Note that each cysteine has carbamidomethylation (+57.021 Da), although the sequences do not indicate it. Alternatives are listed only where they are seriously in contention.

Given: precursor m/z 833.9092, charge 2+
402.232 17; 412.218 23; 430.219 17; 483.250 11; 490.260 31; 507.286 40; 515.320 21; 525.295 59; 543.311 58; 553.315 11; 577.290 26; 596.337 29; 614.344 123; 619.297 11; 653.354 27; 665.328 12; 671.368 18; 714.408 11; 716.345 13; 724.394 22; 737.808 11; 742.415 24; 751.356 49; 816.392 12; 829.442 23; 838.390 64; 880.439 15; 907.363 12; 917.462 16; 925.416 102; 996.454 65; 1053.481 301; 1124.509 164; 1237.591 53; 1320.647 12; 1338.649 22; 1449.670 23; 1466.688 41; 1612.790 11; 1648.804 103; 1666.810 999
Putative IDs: {"SLGATLAGASSSSSSQQK": 0.99}
Modifications: none
Precursor mass error: -7.9 ppm
Cleavages seen: 11 of 17
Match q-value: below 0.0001
Source protein: DUF7918 domain-containing protein (PDIGIT_LOCUS13291, A0A9W4USF3)
Stretches of unproven order: S1-L2, G3-A4, S15-K18
Assigned peaks: 402.232 = a5; 412.218 = b5-H2O; 430.219 = b5; 490.260 = y4; 515.320 = a6; 525.295 = b6-H2O; 543.311 = b6; 577.290 = y5; 596.337 = b7-H2O; 614.344 = b7; 619.297 = y13 2+; 653.354 = b8-H2O; 671.368 = b8; 714.408 = a9; 724.394 = b9-H2O; 742.415 = b9; 751.356 = y7; 829.442 = b10; 838.390 = y8; 925.416 = y9; 996.454 = y10; 1053.481 = y11; 1124.509 = y12; 1237.591 = y13; 1320.647 = y14-H2O; 1338.649 = y14; 1449.670 = y16-NH3; 1466.688 = y16; 1666.810 = precursor

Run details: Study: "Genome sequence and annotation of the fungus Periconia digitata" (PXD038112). Sample origin: Periconia digitata. Experimental condition: strain: Y3 (CNCM I-4278); material: mycelium. The protease here was trypsin. The instrument was timsTOF Pro.